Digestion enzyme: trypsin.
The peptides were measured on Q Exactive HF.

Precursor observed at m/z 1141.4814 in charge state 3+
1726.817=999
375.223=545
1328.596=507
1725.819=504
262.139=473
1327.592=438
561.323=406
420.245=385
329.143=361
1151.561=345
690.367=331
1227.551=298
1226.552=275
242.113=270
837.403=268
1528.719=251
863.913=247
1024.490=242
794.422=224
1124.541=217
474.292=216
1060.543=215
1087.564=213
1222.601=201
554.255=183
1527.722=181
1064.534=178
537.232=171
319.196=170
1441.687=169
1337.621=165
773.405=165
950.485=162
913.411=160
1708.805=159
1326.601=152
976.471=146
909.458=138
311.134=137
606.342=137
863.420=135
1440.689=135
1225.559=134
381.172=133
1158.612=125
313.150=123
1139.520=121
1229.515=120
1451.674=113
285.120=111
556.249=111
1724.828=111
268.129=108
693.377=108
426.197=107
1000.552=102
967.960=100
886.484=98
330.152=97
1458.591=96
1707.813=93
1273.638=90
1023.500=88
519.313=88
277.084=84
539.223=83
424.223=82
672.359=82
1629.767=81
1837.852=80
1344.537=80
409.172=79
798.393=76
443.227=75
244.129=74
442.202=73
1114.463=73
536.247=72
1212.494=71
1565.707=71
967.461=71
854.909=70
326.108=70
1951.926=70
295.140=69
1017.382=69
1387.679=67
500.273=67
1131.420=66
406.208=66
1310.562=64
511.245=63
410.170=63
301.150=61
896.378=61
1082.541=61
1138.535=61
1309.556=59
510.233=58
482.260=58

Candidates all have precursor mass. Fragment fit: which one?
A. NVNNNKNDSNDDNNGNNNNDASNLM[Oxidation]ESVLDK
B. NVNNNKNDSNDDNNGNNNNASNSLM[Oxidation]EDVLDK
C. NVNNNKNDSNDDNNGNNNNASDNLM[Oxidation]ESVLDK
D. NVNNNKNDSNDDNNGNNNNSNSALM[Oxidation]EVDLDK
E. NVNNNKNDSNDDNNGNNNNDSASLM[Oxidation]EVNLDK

Answer: A, NVNNNKNDSNDDNNGNNNNDASNLM[Oxidation]ESVLDK. Matched b and y ions stand at 20 for A, 13 for B, 18 for C, 12 for D and 14 for E.

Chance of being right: 99%
Peak identities: 244.129 = y2-H2O | 262.139 = y2 | 311.134 = b3-NH3 | 375.223 = y3 | 442.202 = b4 | 474.292 = y4 | 539.223 = b5-NH3 | 556.249 = b5 | 561.323 = y5 | 672.359 = y6-H2O | 690.367 = y6 | 773.405 = y7-CH4SO | 798.393 = b7 | 837.403 = y7 | 886.484 = y8-CH4SO | 896.378 = b8-NH3 | 913.411 = b8 | 950.485 = y8 | 1064.534 = y9 | 1087.564 = y10-CH4SO | 1151.561 = y10 | 1212.494 = b11-NH3 | 1222.601 = y11 | 1229.515 = b11 | 1337.621 = y12 | 1344.537 = b12 | 1451.674 = y13 | 1458.591 = b13 | 1565.707 = y14